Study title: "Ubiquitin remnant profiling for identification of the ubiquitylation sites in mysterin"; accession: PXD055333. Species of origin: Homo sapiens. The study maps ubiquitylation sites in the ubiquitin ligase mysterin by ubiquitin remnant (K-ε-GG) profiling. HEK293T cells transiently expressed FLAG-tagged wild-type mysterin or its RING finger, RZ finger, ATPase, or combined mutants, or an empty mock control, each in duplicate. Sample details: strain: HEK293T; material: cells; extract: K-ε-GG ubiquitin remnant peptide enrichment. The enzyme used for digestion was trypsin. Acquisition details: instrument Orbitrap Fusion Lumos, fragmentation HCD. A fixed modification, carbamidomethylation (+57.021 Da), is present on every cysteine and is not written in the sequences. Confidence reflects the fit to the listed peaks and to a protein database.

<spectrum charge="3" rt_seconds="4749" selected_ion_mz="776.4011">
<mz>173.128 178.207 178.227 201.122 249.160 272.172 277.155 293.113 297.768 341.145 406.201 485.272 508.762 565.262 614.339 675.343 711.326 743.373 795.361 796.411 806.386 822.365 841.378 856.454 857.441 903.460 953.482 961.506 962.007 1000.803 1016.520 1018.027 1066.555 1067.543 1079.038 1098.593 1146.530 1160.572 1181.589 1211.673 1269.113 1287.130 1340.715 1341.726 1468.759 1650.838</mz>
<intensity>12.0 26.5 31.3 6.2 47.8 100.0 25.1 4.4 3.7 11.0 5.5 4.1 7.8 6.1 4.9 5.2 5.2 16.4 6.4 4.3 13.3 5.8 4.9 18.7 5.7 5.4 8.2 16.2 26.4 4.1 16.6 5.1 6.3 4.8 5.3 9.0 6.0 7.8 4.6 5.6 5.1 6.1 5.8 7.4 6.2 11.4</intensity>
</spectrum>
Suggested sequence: LYEPDQLQELK[+114.0429]IENLDPR (almost certain, 99%)
Error: +0.4 ppm | Backbone bonds with an ion: 9 of 17 | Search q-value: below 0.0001 | Protein: Constitutive coactivator of PPAR-gamma-like protein 1 (FAM120A, Q9NZB2) | Location: 748-765 | Taxon: Homo sapiens | Order not shown by the fragments: L1-Y2, P4-Q8, N14-D16, P17-R18
Marked peaks:
m/z 272.172: y2
m/z 249.160: a2
m/z 962.007: b15-H2O^2
m/z 277.155: b2
m/z 856.454: y7
m/z 743.373: y6
m/z 961.506: y15^2
m/z 341.145: PDQ internal
m/z 1098.593: y8
m/z 1341.726: y10+i
m/z 1340.715: y10
m/z 857.441: b13^2
m/z 1211.673: y9
m/z 406.201: b3
m/z 293.113: YE internal
m/z 485.272: ELK[+114.0429] internal